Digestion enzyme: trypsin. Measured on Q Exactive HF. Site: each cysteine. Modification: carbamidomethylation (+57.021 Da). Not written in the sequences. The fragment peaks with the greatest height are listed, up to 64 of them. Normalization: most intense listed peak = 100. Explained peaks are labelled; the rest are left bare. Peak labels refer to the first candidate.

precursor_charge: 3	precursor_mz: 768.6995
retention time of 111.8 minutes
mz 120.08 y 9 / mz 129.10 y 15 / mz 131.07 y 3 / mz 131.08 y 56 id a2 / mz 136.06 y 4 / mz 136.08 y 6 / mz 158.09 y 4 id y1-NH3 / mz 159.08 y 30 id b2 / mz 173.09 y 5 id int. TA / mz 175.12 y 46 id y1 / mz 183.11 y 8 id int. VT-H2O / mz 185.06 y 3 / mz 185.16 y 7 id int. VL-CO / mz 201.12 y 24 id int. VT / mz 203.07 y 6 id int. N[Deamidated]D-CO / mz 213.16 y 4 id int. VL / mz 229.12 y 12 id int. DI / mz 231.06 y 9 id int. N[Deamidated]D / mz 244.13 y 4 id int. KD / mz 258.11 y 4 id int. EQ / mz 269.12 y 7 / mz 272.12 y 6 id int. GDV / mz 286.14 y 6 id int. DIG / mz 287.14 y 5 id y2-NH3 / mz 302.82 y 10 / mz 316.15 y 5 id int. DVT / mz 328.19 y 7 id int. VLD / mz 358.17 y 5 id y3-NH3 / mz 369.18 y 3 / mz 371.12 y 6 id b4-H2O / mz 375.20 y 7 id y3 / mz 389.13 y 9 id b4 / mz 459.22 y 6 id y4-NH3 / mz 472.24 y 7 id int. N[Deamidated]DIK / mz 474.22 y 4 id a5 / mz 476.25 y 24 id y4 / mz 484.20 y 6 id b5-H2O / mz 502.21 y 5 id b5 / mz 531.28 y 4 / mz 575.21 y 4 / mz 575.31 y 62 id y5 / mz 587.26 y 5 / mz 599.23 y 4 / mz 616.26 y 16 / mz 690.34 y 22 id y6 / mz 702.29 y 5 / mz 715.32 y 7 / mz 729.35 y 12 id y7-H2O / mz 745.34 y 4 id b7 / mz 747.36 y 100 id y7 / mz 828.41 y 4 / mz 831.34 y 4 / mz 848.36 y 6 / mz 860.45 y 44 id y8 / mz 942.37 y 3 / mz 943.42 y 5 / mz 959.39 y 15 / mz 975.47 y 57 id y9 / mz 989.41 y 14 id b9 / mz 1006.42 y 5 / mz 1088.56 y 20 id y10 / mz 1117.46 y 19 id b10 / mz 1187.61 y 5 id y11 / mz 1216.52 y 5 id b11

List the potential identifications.
SAN[Deamidated]DIKDDEQVLDIGDVTAER
How sure: 0.98

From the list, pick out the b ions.
b2, b4, b5, b7, b9, b10 and b11.